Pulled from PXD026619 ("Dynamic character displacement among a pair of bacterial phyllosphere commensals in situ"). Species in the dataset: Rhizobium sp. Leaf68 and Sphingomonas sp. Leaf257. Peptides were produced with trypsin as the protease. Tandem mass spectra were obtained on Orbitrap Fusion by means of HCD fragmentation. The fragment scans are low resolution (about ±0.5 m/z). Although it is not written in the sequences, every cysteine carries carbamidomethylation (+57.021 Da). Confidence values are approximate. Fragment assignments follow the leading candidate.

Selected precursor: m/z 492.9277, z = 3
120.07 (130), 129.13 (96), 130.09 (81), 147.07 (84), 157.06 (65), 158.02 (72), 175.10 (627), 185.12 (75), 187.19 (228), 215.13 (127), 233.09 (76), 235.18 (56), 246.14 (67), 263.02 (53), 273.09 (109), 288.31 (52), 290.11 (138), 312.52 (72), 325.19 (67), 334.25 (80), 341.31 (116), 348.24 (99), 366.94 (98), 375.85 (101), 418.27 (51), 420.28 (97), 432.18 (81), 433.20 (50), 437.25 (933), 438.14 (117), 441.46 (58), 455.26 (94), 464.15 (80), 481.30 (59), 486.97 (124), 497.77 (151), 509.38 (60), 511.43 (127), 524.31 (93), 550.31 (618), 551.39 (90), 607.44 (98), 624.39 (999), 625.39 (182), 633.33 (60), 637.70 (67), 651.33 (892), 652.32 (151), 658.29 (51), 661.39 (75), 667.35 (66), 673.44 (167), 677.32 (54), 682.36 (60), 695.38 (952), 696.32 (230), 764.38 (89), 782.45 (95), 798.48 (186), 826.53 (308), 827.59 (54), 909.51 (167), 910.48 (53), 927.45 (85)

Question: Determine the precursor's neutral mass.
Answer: 1475.761 Da [(m/z − 1.00728) × 3].

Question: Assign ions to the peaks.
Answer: [(175.10, "y(1)"), (290.11, "y(2)"), (437.25, "y(3)"), (550.31, "y(4)"), (651.33, "y(5)"), (782.45, "y(6)"), (682.36, "y(12)++"), (185.12, "b(2)"), (341.31, "b(3)"), (509.38, "b(5)"), (624.39, "b(6)"), (695.38, "b(7)"), (348.24, "b(7)++"), (826.53, "b(8)"), (927.45, "b(9)"), (464.15, "b(9)++"), (158.02, "y(1)-NH3"), (273.09, "y(2)-NH3"), (633.33, "y(5)-H2O"), (764.38, "y(6)-H2O"), (418.27, "y(7)-H2O++"), (511.43, "y(9)-H2O++"), (673.44, "y(12)-H2O++"), (677.32, "b(7)-H2O"), (909.51, "b(9)-H2O"), (481.30, "a(5)"), (420.28, "b(4)-H2O or y(3)-NH3"), (455.26, "b(9)-H2O++ or y(12)+++"), (486.97, "precursor-H2O+++"), (120.07, "imm. F"), (438.14, "y(3) isotope"), (551.39, "y(4) isotope"), (625.39, "b(6) isotope"), (652.32, "y(5) isotope"), (696.32, "b(7) isotope"), (827.59, "b(8) isotope")]

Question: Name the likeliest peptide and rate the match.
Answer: LARPADAMTLFDR 99%

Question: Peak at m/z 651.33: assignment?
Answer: m/z 651.33 is labelled y(5), which refers to the last 5 residues (TLFDR), charge 1+.

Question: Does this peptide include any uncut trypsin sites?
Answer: The peptide contains none.

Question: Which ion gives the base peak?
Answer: m/z 624.39 is identified as b(6), representing the first 6 residues (LARPAD), charge 1+.

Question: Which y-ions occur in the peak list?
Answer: y1, y2, y3, y4, y5, y6 and y12.